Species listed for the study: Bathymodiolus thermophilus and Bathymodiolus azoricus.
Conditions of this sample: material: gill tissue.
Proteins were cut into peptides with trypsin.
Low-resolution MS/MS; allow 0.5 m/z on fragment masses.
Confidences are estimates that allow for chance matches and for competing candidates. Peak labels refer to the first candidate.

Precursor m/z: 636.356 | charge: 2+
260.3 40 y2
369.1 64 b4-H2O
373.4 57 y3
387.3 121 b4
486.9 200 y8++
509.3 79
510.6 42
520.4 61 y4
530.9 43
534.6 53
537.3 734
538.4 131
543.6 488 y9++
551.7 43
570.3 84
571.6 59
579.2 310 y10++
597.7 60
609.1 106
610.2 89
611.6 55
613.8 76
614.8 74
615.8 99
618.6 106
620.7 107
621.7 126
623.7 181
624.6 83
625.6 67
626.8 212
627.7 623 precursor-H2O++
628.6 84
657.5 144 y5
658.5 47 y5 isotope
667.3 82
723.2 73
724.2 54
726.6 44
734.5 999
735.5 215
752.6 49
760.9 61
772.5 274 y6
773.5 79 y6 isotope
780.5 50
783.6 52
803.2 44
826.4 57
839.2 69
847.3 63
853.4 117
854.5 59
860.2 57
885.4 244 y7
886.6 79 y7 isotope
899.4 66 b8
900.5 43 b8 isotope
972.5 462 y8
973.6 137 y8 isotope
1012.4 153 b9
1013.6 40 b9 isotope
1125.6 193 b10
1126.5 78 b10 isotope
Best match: DALSLDHFLLK [99%]
Modified residues: none
Matched intensity: 45%
Observed mass: 1270.697 Da